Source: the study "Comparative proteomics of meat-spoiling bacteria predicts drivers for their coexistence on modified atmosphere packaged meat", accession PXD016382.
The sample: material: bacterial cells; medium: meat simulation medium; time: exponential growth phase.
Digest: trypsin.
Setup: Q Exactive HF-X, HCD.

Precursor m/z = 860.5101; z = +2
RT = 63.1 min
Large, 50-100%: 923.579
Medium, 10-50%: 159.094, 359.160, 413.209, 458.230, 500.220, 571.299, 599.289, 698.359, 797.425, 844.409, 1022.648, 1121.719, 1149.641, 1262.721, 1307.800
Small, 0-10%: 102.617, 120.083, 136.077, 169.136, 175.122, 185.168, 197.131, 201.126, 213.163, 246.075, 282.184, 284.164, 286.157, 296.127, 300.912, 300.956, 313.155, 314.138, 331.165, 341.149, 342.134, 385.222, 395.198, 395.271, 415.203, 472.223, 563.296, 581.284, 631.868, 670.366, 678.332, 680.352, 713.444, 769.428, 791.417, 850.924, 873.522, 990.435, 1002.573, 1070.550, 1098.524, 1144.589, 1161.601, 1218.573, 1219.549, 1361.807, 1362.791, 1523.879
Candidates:
  VPSEWVVPLPAGLSLR (0.90)
Modified residues: none
Monoisotopic mass: 1718.9719 Da
Mass error: +19.6 ppm
Intensity explained: 60%
Cleavages seen: 8 of 15
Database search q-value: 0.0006
Protein: Oxidoreductase (RAK27_09915, A0AAW9K2N1)
Residues: 108-123
Order not shown by the fragments: V1-P2, P8-L9, P10-L15
Identified fragments: W immonium (159.094); a2 (169.136); y1 (175.122); b2 (197.131); int LS (201.126); int LPA (282.184); b3 (284.164); int WV (286.157); int PSE-H2O (296.127); int PSE (314.138); b4-H2O (395.198); b4 (413.209); int EWV (415.203); int PSEW (500.220); a5 (571.299); b5-H2O (581.284); b5 (599.289); a6 (670.366); b6-H2O (680.352); b6 (698.359); y7 (713.444); b7 (797.425); y9 (923.579); y10 (1022.648); y11 (1121.719); y12 (1307.800); y14 (1523.879)